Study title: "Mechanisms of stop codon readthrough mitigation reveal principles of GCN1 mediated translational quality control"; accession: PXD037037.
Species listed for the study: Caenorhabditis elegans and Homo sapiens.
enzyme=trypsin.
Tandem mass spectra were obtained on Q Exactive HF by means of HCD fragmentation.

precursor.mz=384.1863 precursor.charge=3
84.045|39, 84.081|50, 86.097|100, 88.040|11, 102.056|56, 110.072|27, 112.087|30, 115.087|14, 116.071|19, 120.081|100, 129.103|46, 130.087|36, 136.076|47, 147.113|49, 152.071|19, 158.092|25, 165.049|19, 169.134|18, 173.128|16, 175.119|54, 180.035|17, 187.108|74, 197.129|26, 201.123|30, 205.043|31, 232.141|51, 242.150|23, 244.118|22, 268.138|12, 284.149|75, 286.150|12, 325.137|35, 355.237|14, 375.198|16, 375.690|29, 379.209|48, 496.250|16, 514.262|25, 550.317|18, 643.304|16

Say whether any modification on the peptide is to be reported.
No.

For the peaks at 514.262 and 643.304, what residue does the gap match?
The match is glutamate (E): gap 129.042, residue mass 129.043.

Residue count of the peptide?
Peptide length = 9 residues.

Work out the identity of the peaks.
y(1) = 175.119 | y(2) = 232.141 | y(3) = 379.209 | b(2) = 286.150 | b(4) = 514.262 | b(5) = 643.304 | y(1)-17 = 158.092 | b(2)-18 = 268.138 | b(4)-18 = 496.250 | a(1) = 102.056 | immonium E-18 = 84.045 | immonium L/I = 86.097 | immonium D = 88.040 | immonium R-17 = 112.087 | immonium F = 120.081

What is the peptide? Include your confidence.
1. ERIDEEFGR, 90%